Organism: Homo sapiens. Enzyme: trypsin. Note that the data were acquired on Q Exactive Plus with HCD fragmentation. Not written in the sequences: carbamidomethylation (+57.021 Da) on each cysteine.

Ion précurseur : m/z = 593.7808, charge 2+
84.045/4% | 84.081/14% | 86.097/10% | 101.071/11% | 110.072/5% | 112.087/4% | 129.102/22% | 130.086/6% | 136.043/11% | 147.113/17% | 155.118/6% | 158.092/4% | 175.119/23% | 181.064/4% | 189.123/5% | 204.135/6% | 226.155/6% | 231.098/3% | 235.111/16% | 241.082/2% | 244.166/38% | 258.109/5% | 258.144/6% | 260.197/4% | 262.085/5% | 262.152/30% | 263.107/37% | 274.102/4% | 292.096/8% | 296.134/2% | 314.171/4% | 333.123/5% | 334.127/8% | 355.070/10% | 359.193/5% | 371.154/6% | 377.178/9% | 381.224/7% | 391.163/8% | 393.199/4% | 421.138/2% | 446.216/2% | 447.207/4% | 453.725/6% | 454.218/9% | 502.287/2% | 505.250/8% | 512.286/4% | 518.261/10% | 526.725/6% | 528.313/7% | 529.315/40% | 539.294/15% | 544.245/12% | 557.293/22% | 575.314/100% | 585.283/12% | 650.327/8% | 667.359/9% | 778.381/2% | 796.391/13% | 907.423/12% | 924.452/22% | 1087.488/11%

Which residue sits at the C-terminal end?
Lysine, written K.

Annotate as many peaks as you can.
- 147.11: y1 +K
- 244.17: y2 +P
- 381.22: y3 +H
- 539.29: y5 +GT
- 667.36: y6 +Q
- 796.39: y7 +E
- 924.45: y8 +Q
- 1087.49: y9 +M(+31.99)
- 544.25: y9(2+)
- 263.11: b2 +VM(+31.99)
- 391.16: b3 +Q
- 129.10: y1-18
- 130.09: y1-17
- 226.16: y2-18
- 650.33: y6-17
- 778.38: y7-18
- 907.42: y8-17
- 453.73: y8-18(2+)
- 454.22: y8-17(2+)
- 235.11: a2
- 296.13: int. GTH
- 421.14: int. M(+31.99)QE
- 84.05: E-18 immonium
- 84.08: K-17 immonium
- 101.07: Q immonium
- 110.07: H immonium

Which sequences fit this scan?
{"VM(+31.99)QEQGTHPK": 0.90}

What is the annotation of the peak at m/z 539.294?
Assignment for m/z 539.294: y5, i.e. the last 5 residues (GTHPK), charge 1+.

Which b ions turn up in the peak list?
b2 and b3.

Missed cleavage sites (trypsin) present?
None were missed.

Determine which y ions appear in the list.
y1, y2, y3, y5, y6, y7, y8 and y9.